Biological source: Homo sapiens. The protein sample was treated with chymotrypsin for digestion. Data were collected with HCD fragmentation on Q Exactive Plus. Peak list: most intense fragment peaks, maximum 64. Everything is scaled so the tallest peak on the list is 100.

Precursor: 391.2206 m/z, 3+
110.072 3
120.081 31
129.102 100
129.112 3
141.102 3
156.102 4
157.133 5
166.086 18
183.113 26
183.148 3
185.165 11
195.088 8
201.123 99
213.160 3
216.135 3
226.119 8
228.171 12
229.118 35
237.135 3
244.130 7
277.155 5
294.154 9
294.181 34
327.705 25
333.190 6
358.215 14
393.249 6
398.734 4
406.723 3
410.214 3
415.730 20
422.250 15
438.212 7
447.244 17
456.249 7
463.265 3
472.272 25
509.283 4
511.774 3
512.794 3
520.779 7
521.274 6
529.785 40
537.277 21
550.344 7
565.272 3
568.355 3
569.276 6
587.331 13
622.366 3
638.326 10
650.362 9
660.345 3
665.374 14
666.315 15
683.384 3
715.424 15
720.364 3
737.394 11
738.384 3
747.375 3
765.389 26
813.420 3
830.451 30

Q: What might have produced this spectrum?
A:
1. LDIDKGHVKF [99%]

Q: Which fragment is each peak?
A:
110.072 imm. H
120.081 imm. F
166.086 y1
195.088 int GH
201.123 a2
216.135 int DK-CO
228.171 int VK
229.118 b2
237.135 int HV
244.130 int DK
277.155 y2-NH3
294.154 int GHV
294.181 y2
358.215 y6 2+
393.249 y3
406.723 y7-H2O 2+
415.730 y7 2+
422.250 int KGHV
438.212 int DKGH
463.265 y8-H2O 2+
472.272 y8 2+
520.779 y9-H2O 2+
521.274 y9-NH3 2+
529.785 y9 2+
587.331 y5
715.424 y6
813.420 y7-NH3
830.451 y7

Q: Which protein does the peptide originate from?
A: ATP-dependent RNA helicase DDX1 (DDX1, Q92499), residues 196 to 205.

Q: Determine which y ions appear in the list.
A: y1, y2, y3, y5, y6, y7, y8 and y9.

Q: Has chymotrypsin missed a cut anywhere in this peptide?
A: 1; cleavage was missed after L1.